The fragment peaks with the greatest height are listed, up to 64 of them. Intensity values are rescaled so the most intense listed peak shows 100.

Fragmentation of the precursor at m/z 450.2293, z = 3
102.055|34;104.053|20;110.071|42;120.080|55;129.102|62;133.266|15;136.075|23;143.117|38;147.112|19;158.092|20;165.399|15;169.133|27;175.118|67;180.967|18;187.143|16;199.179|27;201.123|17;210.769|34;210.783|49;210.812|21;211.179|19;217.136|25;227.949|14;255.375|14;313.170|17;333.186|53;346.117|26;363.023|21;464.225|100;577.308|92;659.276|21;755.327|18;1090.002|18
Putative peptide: AC[+57.0215]NAELIIMGTR
Probability correct: 99%
Molecular formula: C55H97N17O18S2
Calculated monoisotopic mass: 1347.6639 Da
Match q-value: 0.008
Order not fixed by the main ion series: A1-N3, A4-L6, G10-T11
Assignments:
175.118,y1
333.186,y3
464.225,y4
577.308,y5
346.117,b3
659.276,b6
158.092,y1-NH3
755.327,b7-NH3
102.055,immonium E
104.053,immonium M

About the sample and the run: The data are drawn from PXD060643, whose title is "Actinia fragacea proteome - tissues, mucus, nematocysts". The sample was obtained from Actinia fragacea. The sample: extract: SDT buffer protein extract, trypsin digest. Proteins were proteolysed with trypsin. Source instrument: Q Exactive HF.